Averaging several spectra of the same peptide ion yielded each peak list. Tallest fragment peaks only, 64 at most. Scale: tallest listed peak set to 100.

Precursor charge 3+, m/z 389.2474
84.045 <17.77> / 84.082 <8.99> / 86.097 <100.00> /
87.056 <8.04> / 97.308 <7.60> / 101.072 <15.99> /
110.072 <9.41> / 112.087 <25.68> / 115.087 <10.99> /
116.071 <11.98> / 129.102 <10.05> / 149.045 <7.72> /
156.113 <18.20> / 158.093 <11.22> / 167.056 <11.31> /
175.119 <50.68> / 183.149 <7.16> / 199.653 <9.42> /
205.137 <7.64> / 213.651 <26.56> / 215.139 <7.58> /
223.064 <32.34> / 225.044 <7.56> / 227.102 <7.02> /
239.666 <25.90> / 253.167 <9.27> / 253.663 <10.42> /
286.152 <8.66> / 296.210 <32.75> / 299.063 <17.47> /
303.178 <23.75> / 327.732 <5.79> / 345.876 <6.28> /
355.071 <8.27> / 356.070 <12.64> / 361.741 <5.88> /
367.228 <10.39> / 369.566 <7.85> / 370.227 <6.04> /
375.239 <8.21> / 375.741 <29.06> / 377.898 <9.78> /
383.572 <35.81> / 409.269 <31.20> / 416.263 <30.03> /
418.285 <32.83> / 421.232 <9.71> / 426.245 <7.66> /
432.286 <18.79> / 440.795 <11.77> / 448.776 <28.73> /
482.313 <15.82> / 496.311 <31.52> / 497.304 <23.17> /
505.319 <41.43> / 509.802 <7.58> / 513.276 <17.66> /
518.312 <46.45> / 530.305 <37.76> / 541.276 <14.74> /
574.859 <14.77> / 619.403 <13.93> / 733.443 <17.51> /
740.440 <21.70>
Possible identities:
* IRRPLNIQR (confidence 0.99)
Chemical formula: C50H92N20O12 | Calculated mass: 1164.7204 Da | Share of listed intensity explained: 58% | Backbone bonds with an ion: 6 of 8 | Order not shown by the fragments: I1-R2, P4-L5
Annotated peaks:
immonium Q-NH3 84.045
immonium L/I 86.097
immonium N 87.056
immonium Q 101.072
immonium R-NH3 112.087
y1-NH3+ 158.093
y1+ 175.119
b3-NH3++ 205.137
b3++ 213.651
b2-NH3+ 253.167
b4-NH3++ 253.663
y2-NH3+ 286.152
y2+ 303.178
b6-NH3++ 367.228
b6++ 375.741
parent-NH3+++ 383.572
b3-NH3+ 409.269
y3+ 416.263
b7++ 432.286
y7++ 448.776
b8++ 496.311
y4-NH3+ 513.276
y8-NH3++ 518.312
y4+ 530.305
b5-NH3+ 619.403
b6-NH3+ 733.443
y6+ 740.440

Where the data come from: The biological source of the sample is Escherichia coli. Fragmentation technique: HCD.